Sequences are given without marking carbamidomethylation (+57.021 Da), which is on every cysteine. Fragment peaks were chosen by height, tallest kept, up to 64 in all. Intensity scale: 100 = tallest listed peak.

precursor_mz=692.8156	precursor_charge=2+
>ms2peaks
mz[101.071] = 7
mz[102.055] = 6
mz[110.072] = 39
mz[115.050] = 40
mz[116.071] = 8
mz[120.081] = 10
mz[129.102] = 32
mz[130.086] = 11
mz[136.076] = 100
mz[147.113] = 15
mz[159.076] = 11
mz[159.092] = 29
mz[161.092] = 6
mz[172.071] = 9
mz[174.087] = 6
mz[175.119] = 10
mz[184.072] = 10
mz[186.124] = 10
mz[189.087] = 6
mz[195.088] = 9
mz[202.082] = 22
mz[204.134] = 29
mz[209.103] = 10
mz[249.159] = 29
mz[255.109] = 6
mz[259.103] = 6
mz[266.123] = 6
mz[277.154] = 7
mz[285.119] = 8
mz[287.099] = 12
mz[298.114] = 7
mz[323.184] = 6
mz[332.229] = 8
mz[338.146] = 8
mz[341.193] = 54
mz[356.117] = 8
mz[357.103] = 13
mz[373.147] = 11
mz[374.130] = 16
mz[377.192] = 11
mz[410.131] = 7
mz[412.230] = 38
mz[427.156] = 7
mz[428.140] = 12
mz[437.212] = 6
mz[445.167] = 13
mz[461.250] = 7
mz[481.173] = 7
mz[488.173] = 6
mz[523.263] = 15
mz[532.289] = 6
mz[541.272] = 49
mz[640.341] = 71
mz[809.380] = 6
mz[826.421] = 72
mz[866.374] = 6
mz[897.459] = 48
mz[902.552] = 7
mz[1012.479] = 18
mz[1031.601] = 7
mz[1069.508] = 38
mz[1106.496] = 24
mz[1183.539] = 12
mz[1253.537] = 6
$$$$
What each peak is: y(7) (826.421); y(6) (640.341); y(3) (341.193); y(5) (541.272); y(8) (897.459); b(1) (115.050); imm(H) (110.072); y(10) (1069.508); y(4) (412.230); y(1)-H2O (129.102); imm(W) (159.092); y(2) (204.134); b(2) (202.082); y(9) (1012.479); int SNGD (374.130); y(1) (147.113); y(5)-H2O (523.263); y(11) (1183.539); int NGD (287.099); b(4) (373.147); y(1)-NH3 (130.086); b(2)-H2O (184.072); y(2)-H2O (186.124); int AH (209.103); int HG (195.088); int NG (172.071); b(4)-NH3 (356.117); int EAH (338.146); b(3)-H2O (298.114); b(5) (488.173); int VEAH (437.212); imm(E) (102.055); y(3)-H2O (323.184); int SNG (259.103); a(2) (174.087); int AHG (266.123)
Rank 1: (carb)-ASNGDAWVEAHGK [85%]
Mods: carbamylation on the N-terminus
Formula: C58H85N19O21
Mass error: -0.1 ppm
Backbone bonds with an ion: 12 of 12
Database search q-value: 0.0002
Organism: Homo sapiens
Measured neutral mass: 1383.617 Da

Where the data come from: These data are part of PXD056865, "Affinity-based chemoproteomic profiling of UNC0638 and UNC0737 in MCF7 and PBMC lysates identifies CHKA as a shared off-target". Sample: Homo sapiens. The sample: strain: MCF7; material: whole cell lysate; extract: affinity pull-down on immobilised UNC0965 (biotinylated UNC0638). Protease used: trypsin. Tandem mass spectra were obtained on Q Exactive. The software merged each recognised isotope cluster into one peak at charge 1.